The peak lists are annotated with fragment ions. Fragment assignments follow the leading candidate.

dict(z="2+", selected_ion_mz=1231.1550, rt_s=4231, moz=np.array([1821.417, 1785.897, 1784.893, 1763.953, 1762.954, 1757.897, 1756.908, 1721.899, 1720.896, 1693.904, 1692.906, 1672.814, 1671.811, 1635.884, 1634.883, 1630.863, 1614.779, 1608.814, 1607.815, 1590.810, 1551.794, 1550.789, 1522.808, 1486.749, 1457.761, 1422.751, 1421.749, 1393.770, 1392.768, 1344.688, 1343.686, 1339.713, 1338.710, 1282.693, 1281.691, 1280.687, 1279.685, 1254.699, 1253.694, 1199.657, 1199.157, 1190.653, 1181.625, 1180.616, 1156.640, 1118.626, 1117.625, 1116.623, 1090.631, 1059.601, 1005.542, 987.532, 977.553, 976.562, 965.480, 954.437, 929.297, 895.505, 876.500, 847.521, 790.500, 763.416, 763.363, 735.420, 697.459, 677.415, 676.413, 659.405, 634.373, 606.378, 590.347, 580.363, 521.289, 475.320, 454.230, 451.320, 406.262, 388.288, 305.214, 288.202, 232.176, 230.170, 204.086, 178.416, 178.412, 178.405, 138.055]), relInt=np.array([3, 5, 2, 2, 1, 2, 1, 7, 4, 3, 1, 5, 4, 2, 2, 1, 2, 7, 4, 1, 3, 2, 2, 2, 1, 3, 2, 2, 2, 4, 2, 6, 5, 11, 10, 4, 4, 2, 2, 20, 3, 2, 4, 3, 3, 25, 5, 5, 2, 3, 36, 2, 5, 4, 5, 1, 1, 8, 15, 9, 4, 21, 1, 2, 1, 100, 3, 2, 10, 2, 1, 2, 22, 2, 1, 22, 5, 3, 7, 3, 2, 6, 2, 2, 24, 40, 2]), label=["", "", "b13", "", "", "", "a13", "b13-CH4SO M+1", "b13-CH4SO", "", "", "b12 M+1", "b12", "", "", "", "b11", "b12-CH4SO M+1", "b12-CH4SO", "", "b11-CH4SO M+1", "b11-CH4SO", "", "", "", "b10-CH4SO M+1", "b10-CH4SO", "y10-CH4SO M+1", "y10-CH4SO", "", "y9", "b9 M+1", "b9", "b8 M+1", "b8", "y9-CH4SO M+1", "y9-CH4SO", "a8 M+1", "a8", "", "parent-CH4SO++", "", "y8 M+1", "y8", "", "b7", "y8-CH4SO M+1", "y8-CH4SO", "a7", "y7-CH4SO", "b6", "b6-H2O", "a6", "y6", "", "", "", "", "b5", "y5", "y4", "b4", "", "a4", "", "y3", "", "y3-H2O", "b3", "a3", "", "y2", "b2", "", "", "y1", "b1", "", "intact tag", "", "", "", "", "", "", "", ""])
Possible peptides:
1. (tmtpro)-TDIELEIYGM(ox)EGIPEK(tmtpro)	very strong, 99%
PTMs: a TMTpro tag on the N-terminus, oxidation on M10 and a TMTpro tag on K16; Formula: C97[13C]14H179N19[15N]4O36S; Monoisotopic mass: 2460.2955 Da; Share of listed intensity explained: 72%; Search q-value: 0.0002; Protein match: BUB3-interacting and GLEBS motif-containing protein ZNF207 (ZNF207, O43670); Location: 73-88; Species: Homo sapiens; Precursor neutral mass: 2460.295 Da; Order not shown by the fragments: none

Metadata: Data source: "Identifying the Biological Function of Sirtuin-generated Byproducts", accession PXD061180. The sample derives from Homo sapiens. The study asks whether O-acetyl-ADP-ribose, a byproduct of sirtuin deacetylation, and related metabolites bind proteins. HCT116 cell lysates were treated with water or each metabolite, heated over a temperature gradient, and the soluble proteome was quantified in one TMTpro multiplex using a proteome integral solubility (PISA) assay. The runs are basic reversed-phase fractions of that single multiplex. Experimental condition: strain: HCT116; material: cell lysate; extract: soluble fraction after 48-58 °C heat gradient; multiplexed treatments: water control, O-acetyl-ADP-ribose, ADP-ribose, nicotinamide, NAD, AMP (1 mM each). The sample was digested using trypsin. Setup: Orbitrap Fusion Lumos, HCD.